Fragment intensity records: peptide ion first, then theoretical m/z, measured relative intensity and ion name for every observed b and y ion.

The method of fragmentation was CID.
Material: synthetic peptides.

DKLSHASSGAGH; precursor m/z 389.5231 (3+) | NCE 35
156.077 27 y1
171.082 1 y4++
179.110 1 b3++
213.098 4 y2
244.129 8 b2
258.114 3 y6++
284.135 6 y3
291.156 31 b5++
293.633 6 y7++
326.674 31 b6++
341.157 19 y4
357.213 10 b3
362.162 34 y8++
370.190 57 b7++
405.678 24 y9++
413.706 6 b8++
428.189 29 y5
442.217 18 b9++
444.245 9 b4
462.220 100 y10++
477.736 37 b10++
506.246 24 b11++
515.221 43 y6
526.268 12 y11++
581.304 12 b5
586.258 12 y7
652.341 1 b6
723.317 1 y8
810.349 1 y9
826.405 1 b8
923.433 1 y10

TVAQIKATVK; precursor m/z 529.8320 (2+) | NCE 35
201.123 12 b2
246.181 2 y2
272.160 4 b3
321.203 1 b6++
330.226 1 y6++
347.229 3 y3
394.255 3 y7++
400.219 7 b4
407.245 1 b8++
418.266 10 y4
429.774 100 y8++
456.779 1 b9++
479.308 8 y9++
513.303 6 b5
546.361 14 y5
641.398 3 b6
659.445 19 y6
712.435 6 b7
787.504 11 y7
813.483 3 b8
858.541 41 y8
912.551 5 b9
957.609 1 y9

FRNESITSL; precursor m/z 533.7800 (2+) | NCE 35
219.134 47 y2
274.135 1 b4++
304.177 4 b2
320.182 40 y3
374.193 1 b6++
418.220 2 b3
424.717 11 b7++
433.266 7 y4
460.246 7 y8++
468.233 72 b8++
520.298 6 y5
547.262 9 b4
634.294 9 b5
649.340 2 y6
747.378 99 b6
763.383 3 y7
848.426 100 b7
919.484 1 y8
935.458 19 b8

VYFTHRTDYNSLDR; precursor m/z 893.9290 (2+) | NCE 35
263.139 1 b2
290.146 1 y2
403.230 2 y3
410.207 1 b3
441.701 1 y7++
453.235 1 b7++
490.262 4 y4
492.225 1 y8++
511.255 1 b4
570.276 1 y9++
592.280 1 b9++
604.305 3 y5
638.805 5 y10++
648.314 3 b5
649.302 4 b10++
689.329 3 y11++
692.818 3 b11++
749.360 6 b12++
762.863 7 y12++
767.368 100 y6
804.415 7 b6
806.873 12 b13++
844.395 1 y13++
882.395 4 y7
905.463 2 b7
983.443 14 y8
1020.490 96 b8
1139.544 1 y9
1183.553 3 b9
1276.603 1 y10
1297.596 4 b10
1377.651 1 y11
1384.628 1 b11
1497.712 2 b12
1524.719 1 y12
1612.739 48 b13

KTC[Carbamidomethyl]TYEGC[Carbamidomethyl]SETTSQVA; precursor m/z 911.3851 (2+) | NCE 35
317.182 2 y3
390.181 1 b3
404.214 1 y4
491.228 2 b4
505.262 2 y5
544.213 1 b9++
606.309 3 y6
654.292 8 b5
659.258 1 b11++
709.782 3 b12++
735.352 4 y7
753.298 4 b13++
783.334 13 b6
817.327 29 b14++
822.384 13 y8
840.356 7 b7
866.861 100 b15++
982.415 1 y9
1000.386 8 b8
1039.436 7 y10
1087.418 4 b9
1168.479 4 y11
1216.461 11 b10
1317.509 9 b11
1331.542 1 y12
1418.556 8 b12
1432.590 1 y13
1505.588 6 b13
1592.620 1 y14
1633.647 1 b14
1693.668 1 y15

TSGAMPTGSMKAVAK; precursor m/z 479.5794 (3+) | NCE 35
147.113 1 y1
159.113 1 y3++
189.087 15 b2
218.150 1 y2
246.108 1 b3
258.679 1 y5++
317.146 3 b4
317.218 3 y3
324.199 1 y6++
367.715 1 y7++
388.255 1 y4
396.226 1 y8++
448.186 4 b5
495.276 17 y10++
516.350 1 y5
545.239 1 b6
560.796 23 y11++
596.315 12 y12++
610.294 1 b13++
624.826 100 y13++
645.813 2 b14++
646.286 1 b7
647.391 1 y6
668.342 22 y14++
703.308 1 b8
734.423 1 y7
790.340 1 b9
791.444 1 y8
892.492 1 y9
989.545 1 y10
1120.513 1 b12
1120.585 1 y11

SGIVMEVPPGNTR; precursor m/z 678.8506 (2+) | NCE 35
258.145 3 b3
276.167 2 y2
321.172 1 y6++
357.213 3 b4
390.210 1 y3
435.227 1 y8++
447.231 1 y4
488.254 5 b5
544.284 7 y5
550.282 11 y10++
617.296 13 b6
635.335 7 y12++
641.337 100 y6
716.365 59 b7
740.405 13 y7
813.417 4 b8
869.448 10 y8
910.470 2 b9
967.492 2 b10
1000.488 9 y9
1081.535 3 b11
1099.556 3 y10
1182.582 2 b12
1212.641 1 y11

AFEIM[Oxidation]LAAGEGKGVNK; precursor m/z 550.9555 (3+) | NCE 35
219.113 13 b2
261.156 1 y2
301.685 1 y6++
348.155 5 b3
360.224 1 y3
366.206 1 y7++
394.717 1 y8++
417.246 1 y4
430.235 5 y9++
461.239 3 b4
465.754 5 y10++
522.296 8 y11++
595.814 19 y12++
602.362 1 y6
608.275 1 b5
617.810 1 b12++
646.321 1 b13++
652.356 40 y13++
695.855 1 b14++
716.877 100 y14++
721.359 1 b6
731.405 1 y7
752.877 1 b15++
788.426 1 y8
790.411 5 y15++
792.396 1 b7
859.463 1 y9
863.433 1 b8
920.455 1 b9
930.500 1 y10
1043.584 1 y11
1049.497 1 b10

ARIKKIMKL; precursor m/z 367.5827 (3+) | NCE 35
132.102 14 y1
171.118 1 b3++
196.122 1 y3++
228.146 7 b2
235.166 5 b4++
252.664 2 y4++
260.197 13 y2
299.213 46 b5++
316.712 31 y5++
341.230 8 b3
355.755 44 b6++
380.759 1 y6++
391.237 11 y3
421.276 14 b7++
437.301 4 y7++
469.325 45 b4
485.323 100 b8++
504.321 27 y4
515.352 1 y8++
597.419 4 b5
632.416 6 y5
710.504 2 b6
760.511 1 y6
841.544 3 b7

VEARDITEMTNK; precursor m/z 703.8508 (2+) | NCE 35
229.118 1 b2
261.156 4 y2
300.155 1 b3
342.687 1 b6++
362.171 5 y6++
362.203 5 y3
393.211 1 b7++
456.257 3 b4
457.733 2 b8++
476.226 3 y8++
493.244 14 y4
523.253 1 b9++
554.277 1 y9++
571.283 7 b5
573.777 3 b10++
589.795 100 y10++
622.286 4 y5
630.798 3 b11++
654.317 1 y11++
684.367 7 b6
723.334 4 y6
785.415 6 b7
836.418 4 y7
914.458 29 b8
951.445 4 y8
1045.498 19 b9
1107.546 1 y9
1146.546 17 b10
1178.583 1 y10
1260.589 11 b11
1307.626 1 y11

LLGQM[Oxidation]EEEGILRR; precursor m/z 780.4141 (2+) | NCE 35
227.175 2 b2
284.197 1 b3
331.220 2 y2
372.230 2 y6++
412.255 5 b4
436.751 4 y7++
444.304 3 y3
501.272 4 y8++
557.388 4 y4
559.291 2 b5
574.790 4 y9++
614.410 100 y5
638.819 3 y10++
667.330 26 y11++
688.333 8 b6
693.358 6 b12++
723.872 9 y12++
743.452 58 y6
817.376 13 b7
872.495 33 y7
946.419 25 b8
1001.537 6 y8
1003.440 2 b9
1116.524 4 b10
1148.573 1 y9
1229.608 1 b11
1276.631 1 y10
1333.653 1 y11
1385.709 20 b12